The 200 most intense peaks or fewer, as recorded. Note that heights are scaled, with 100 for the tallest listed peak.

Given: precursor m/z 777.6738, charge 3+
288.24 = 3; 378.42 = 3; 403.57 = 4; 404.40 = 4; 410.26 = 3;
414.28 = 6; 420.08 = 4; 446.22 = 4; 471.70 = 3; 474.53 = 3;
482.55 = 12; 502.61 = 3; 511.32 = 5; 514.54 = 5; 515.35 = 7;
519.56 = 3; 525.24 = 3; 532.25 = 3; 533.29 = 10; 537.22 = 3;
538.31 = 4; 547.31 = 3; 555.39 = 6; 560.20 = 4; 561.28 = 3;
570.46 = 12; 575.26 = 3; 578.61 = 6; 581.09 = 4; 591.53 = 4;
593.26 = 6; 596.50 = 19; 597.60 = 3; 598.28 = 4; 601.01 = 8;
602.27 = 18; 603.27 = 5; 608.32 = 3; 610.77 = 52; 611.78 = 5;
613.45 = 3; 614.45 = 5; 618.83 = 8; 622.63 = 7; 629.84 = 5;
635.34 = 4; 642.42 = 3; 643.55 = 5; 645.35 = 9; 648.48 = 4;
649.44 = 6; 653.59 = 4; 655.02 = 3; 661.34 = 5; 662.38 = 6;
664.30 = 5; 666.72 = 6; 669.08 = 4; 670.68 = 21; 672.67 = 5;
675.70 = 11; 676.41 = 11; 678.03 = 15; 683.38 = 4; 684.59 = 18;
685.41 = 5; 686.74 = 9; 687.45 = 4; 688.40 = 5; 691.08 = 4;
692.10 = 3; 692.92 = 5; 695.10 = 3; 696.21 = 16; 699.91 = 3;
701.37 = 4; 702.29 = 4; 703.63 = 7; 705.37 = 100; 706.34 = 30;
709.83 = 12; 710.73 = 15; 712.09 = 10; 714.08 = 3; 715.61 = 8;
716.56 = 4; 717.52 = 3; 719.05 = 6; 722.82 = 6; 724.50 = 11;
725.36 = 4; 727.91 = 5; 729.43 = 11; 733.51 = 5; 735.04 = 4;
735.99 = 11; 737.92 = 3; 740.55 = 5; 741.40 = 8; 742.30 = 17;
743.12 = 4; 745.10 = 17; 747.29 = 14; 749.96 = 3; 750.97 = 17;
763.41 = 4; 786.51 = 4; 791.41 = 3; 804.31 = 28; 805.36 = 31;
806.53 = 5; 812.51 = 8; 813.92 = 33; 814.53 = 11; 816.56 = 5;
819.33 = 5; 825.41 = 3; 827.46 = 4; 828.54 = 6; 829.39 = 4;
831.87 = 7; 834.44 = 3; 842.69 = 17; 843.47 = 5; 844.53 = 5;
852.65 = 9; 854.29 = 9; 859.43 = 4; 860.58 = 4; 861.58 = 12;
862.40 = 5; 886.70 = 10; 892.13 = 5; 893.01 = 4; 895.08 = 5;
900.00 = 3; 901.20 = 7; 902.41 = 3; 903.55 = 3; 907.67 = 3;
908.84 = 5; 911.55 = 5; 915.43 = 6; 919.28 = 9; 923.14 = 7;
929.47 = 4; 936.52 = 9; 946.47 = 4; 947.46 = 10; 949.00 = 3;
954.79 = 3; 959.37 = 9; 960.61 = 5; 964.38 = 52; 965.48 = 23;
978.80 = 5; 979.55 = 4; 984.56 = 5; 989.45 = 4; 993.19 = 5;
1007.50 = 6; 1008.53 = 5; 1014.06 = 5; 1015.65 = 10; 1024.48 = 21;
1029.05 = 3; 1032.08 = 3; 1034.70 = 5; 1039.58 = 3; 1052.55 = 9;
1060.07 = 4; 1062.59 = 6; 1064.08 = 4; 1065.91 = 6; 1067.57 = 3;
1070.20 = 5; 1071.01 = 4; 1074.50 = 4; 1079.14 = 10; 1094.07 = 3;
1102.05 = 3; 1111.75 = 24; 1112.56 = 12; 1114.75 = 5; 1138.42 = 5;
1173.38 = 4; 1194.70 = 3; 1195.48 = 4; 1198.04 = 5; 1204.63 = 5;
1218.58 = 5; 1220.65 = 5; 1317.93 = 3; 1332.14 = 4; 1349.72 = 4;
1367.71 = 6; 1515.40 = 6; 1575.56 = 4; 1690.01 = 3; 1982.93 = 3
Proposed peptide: QRPEVFSDNM[+15.9949]FC[+57.0215]VGDETQR [high, 99%]
Formula: C96H147N29O35S2
Calculated monoisotopic mass: 2330.0056 Da
Precursor error: -2.6 ppm
Cleavages seen: 12 of 18
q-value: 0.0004
From protein: Complement C1r subcomponent-like protein (C1RL, Q9NZP8)
Organism: Homo sapiens
Residues the ladder does not order: Q1-E4, F6-S7, N9-M10, T17-Q18
Peak assignments:
404.40: y3
533.29: y4
648.48: y5
705.37: y6
804.31: y7
964.38: y8
1111.75: y9
686.74: y11²⁺
861.58: y14²⁺
511.32: b4
844.53: b7
959.37: b8
1220.65: b10
610.77: b10²⁺
1367.71: b11
684.59: b11²⁺
813.92: b13²⁺
842.69: b14²⁺
1079.14: b18²⁺
947.46: y8-NH3
678.03: y11-H2O²⁺
706.34: y6 13C
965.48: y8 13C
1112.56: y9 13C

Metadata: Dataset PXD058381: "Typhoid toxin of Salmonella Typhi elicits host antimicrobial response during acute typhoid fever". Taxon: Homo sapiens. The sample: material: blood plasma, immunodepleted of 14 abundant proteins. For digestion, trypsin was used. How were the spectra acquired? On LTQ Orbitrap Elite, using CID. Fragment masses are of low resolution, good to about 0.5 m/z.